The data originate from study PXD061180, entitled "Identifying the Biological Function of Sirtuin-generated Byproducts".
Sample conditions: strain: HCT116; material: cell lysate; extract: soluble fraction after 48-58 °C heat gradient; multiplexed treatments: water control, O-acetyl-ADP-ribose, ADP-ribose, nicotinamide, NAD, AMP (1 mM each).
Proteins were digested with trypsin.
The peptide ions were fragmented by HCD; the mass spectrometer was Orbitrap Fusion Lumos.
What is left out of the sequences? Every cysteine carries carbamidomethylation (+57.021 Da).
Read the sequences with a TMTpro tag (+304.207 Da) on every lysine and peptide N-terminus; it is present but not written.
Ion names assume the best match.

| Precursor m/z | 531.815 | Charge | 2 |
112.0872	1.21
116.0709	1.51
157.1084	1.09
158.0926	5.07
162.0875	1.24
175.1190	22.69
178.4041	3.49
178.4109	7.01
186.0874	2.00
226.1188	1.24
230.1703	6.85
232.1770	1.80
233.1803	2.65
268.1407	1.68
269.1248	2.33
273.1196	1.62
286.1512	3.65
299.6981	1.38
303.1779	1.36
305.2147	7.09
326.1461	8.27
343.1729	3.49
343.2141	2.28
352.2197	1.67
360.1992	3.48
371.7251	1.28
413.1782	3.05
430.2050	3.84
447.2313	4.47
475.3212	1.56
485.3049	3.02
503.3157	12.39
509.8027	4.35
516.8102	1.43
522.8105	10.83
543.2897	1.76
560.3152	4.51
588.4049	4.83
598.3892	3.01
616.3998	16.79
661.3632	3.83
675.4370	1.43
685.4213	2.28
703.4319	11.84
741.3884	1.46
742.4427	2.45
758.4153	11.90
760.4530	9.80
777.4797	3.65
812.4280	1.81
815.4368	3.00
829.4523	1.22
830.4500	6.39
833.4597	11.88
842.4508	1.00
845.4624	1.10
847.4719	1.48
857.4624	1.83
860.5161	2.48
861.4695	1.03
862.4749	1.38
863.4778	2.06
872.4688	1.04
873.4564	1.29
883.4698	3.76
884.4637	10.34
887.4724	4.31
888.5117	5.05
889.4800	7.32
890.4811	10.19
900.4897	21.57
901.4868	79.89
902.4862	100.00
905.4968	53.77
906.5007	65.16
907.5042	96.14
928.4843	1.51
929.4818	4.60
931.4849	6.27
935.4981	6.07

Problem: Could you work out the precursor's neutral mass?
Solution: Multiplying (m/z − 1.00728) by 2 gives a neutral mass of 1061.615 Da.

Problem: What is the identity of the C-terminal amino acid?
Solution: R, arginine.

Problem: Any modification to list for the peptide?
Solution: No modification to report.

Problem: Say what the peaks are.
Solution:
* 175.1190 = y(1) +R
* 303.1779 = y(2) +Q
* 360.1992 = y(3) +G
* 447.2313 = y(4) +S
* 560.3152 = y(5) +L
* 661.3632 = y(6) +T
* 503.3157 = b(2) +PT
* 616.3998 = b(3) +L
* 703.4319 = b(4) +S
* 760.4530 = b(5) +G
* 888.5117 = b(6) +Q
* 157.1084 = y(1)-H2O
* 158.0926 = y(1)-NH3
* 286.1512 = y(2)-NH3
* 343.1729 = y(3)-NH3
* 430.2050 = y(4)-NH3
* 543.2897 = y(5)-NH3
* 485.3049 = b(2)-H2O
* 598.3892 = b(3)-H2O
* 685.4213 = b(4)-H2O
* 742.4427 = b(5)-H2O
* 475.3212 = a(2)
* 588.4049 = a(3)
* 675.4370 = a(4)
* 860.5161 = a(6)
* 522.8105 = precursor-H2O(2+)
* 112.0872 = imm(R-NH3)
* 305.2147 = cleaved tag

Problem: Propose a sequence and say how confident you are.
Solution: PTLSGQR - almost certain

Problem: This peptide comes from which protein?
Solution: eIF5-mimic protein 2 (BZW1, Q7L1Q6), residues 9 to 15.

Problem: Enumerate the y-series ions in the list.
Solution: y1, y2, y3, y4, y5 and y6.

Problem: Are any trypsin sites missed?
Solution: It has none.

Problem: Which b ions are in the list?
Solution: b2, b3, b4, b5 and b6.